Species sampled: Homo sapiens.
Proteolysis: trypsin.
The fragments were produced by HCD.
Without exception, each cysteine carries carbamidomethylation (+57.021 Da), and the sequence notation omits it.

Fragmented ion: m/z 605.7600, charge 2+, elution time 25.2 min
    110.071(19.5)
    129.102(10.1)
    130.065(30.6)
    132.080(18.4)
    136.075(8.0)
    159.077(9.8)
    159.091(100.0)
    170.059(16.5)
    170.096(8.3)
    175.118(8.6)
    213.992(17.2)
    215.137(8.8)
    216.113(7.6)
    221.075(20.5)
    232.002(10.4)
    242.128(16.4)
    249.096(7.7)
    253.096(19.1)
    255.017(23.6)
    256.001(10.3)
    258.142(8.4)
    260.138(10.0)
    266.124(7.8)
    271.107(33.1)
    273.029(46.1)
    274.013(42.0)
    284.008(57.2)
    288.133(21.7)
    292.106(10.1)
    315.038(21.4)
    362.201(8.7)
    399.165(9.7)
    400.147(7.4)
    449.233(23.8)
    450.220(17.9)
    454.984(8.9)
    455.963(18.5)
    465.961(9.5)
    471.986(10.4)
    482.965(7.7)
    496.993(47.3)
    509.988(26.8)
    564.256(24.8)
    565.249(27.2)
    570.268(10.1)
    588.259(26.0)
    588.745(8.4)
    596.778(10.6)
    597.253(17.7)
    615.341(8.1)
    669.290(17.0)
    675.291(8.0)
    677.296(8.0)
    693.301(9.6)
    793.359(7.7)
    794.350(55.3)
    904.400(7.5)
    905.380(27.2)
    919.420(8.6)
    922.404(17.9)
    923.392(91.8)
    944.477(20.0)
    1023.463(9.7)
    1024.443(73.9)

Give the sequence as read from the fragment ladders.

The precursor ion (m/z 605.7600, charge 2+) has a neutral mass of 1209.505 Da.

y series, C-terminal residue first, counted from water plus a proton (19.018):
y 362.201: +343.183 = unidentified residues
y 449.233: +87.032 = S
y 564.256: +115.023 = D
y 693.301: +129.045 = tentatively E
y 794.350: +101.049 = T
y 923.392: +129.042 = E
y 1024.443: +101.051 = T
Whole peptide (MH+) minus the last y ion: 186.07 = W

So far the sequence reads WTET<gap 129.045>DS<gap 343.183>, with masses in place of the unread parts.

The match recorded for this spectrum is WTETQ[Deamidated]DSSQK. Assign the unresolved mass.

Q[Deamidated] accounts for the 129.045 gap (calc. 129.043).
SQK accounts for the 343.183 gap (calc. 343.186).
Its calculated mass is 1209.515 Da, and the precursor gives 1209.505.

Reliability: 0.85
Peak labels: 159.091: imm W | 923.392: y8 | 1024.443: y9 | 794.350: y7 | 905.380: y8-H2O | 564.256: y5 | 449.233: y4 | 288.133: b2 | 597.253: parent-NH3²⁺ | 129.102: y1-H2O | 260.138: a2 | 399.165: b3-H2O | 693.301: y6 | 362.201: y3 | 258.142: y2-NH3 | 675.291: y6-H2O